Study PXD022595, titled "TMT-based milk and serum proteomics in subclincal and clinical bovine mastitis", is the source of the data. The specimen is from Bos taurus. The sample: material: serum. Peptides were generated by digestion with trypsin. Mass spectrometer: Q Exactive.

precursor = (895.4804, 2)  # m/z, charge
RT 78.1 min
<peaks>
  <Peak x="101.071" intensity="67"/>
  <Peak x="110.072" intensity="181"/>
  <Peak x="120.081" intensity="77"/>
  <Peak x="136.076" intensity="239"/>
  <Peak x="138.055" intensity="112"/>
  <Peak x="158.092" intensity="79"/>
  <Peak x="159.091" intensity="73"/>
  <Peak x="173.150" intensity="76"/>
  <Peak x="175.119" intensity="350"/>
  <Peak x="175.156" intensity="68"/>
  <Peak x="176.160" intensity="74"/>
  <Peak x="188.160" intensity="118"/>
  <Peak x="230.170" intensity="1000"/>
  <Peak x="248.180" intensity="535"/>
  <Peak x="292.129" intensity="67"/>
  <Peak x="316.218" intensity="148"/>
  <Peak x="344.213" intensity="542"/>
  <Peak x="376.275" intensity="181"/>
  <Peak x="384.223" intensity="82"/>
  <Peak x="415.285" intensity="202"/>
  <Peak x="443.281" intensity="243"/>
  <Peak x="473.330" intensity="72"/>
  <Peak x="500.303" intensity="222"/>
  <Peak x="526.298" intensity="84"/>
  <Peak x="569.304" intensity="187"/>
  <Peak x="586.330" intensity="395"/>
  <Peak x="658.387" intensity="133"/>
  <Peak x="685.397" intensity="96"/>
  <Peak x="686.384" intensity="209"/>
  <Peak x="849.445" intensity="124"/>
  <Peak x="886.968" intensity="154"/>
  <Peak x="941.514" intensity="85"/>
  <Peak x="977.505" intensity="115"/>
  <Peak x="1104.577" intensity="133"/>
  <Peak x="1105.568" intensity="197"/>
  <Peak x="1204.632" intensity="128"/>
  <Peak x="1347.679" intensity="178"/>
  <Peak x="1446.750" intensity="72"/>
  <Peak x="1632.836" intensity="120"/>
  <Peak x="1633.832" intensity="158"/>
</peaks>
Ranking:
#1 [TMT6plex]-NVGWYQQVPGSGLR: 99%
Modifications: a TMT 6/10/11-plex tag on the N-terminus | Monoisotopic mass: 1788.9474 Da | Mass error: -0.6 ppm | Intensity explained: 74% | Bonds covered: 9 of 13 | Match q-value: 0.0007 | Observed mass: 1788.946 Da | Order not shown by the fragments: P9-L13
Fragment assignments: Q immonium 101.071; Y immonium 136.076; y1-17 158.092; W immonium 159.091; y1 175.119; whole tag 230.170; internal-YQ 292.129; a1 316.218; b1 344.213; a2 415.285; b2 443.281; b3 500.303; y6-17 569.304; y6 586.330; a4 658.387; y7 685.397; b4 686.384; b5 849.445; p-17(2+) 886.968; y9 941.514; b6 977.505; y10 1104.577; b7 1105.568; b8 1204.632; y12 1347.679; y13 1446.750